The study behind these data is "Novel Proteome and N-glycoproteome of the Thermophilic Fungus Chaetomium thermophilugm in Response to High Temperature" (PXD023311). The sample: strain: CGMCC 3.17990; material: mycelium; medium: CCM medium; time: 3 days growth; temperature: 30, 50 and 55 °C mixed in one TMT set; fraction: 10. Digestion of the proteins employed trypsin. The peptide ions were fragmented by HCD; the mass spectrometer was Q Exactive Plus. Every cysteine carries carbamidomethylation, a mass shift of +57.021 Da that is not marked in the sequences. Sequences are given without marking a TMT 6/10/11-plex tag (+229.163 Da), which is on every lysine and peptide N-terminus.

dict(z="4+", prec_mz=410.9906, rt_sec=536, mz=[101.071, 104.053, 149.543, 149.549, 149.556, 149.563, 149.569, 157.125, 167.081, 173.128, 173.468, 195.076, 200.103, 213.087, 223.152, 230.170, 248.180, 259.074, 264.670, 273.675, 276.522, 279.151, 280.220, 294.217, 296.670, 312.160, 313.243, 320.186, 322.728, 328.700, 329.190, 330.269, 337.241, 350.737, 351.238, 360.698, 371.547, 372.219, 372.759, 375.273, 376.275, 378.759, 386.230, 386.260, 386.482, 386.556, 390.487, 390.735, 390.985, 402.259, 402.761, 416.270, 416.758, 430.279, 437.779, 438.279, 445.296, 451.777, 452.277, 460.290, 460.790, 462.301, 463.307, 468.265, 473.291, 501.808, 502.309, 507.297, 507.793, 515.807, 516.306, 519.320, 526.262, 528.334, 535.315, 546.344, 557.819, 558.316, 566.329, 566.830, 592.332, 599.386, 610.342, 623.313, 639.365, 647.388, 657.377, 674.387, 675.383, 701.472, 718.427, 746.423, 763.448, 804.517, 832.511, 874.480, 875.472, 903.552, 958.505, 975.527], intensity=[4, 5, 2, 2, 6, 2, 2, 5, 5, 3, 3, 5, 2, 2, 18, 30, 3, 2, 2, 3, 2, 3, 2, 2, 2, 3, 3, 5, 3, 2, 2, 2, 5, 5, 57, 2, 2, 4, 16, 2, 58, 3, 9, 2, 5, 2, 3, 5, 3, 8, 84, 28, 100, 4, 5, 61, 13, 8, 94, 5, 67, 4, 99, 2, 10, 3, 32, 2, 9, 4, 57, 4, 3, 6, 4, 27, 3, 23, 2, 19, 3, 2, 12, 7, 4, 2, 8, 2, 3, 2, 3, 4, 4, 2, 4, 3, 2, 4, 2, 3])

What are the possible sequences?
KGGMAQM[Oxidation]SK
Assignment confidence: 99%
Other possibilities: none in contention

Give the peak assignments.
101.071 [imm. Q], 104.053 [imm. M], 200.103 [int. AQ], 223.152 [y2-H2O++], 230.170 [tag ion], 294.217 [b1++], 296.670 [y3-H2O++], 322.728 [b2++], 351.238 [b3++], 360.698 [y4-H2O++], 376.275 [y1], 416.758 [b4++], 445.296 [y2-H2O], 452.277 [b5++], 463.307 [y2], 507.297 [b6-H2O++], 507.793 [b6-NH3++], 516.306 [b6++], 546.344 [y3-CH4SO], 592.332 [y3-H2O], 610.342 [y3], 701.472 [b3], 804.517 [a4], 832.511 [b4], 903.552 [b5]

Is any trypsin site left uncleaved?
After K1; 1 in total.

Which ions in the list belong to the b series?
b1, b2, b3, b4, b5 and b6.

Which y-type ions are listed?
y1, y2 and y3.